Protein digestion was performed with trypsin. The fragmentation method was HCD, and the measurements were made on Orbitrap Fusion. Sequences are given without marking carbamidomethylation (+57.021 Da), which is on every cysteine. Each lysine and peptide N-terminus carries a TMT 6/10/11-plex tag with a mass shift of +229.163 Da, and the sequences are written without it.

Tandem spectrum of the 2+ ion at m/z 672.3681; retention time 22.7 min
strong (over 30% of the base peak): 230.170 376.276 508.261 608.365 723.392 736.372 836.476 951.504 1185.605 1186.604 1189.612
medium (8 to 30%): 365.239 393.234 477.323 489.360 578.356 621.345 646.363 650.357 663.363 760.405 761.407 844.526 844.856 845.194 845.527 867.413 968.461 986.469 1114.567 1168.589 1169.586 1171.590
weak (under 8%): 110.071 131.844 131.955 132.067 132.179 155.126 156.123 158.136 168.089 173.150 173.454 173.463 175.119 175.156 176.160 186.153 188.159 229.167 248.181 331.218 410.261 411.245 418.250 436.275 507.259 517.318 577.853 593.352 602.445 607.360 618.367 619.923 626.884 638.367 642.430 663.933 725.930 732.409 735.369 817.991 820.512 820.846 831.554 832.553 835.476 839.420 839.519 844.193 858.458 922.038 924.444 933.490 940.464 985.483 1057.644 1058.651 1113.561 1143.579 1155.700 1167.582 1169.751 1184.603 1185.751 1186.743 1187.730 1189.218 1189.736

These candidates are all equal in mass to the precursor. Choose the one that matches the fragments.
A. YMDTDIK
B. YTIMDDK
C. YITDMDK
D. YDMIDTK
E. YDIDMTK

E, YDIDMTK. Counting the matched b and y ions gives 5 for A, 5 for B, 5 for C, 8 for D and 12 for E.

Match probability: 99%
Ions assigned: 230.17 -> whole tag, 365.24 -> a1, 376.28 -> y1, 393.23 -> b1, 477.32 -> y2, 508.26 -> b2, 593.35 -> a3, 608.37 -> y3, 621.35 -> b3, 663.36 -> p-H2O(2+), 723.39 -> y4, 736.37 -> b4, 836.48 -> y5, 839.42 -> a5, 867.41 -> b5, 933.49 -> y6-H2O, 940.46 -> a6, 951.50 -> y6, 968.46 -> b6
Probable second peptide in the scan: TSVENPPPETQILK, 3+, precursor 671.06. Ions: 418.25 -> b2, 489.36 -> y2, 517.32 -> b3, 602.45 -> y3, 646.36 -> b4, 760.41 -> b5, 831.55 -> y5, 1057.64 -> y7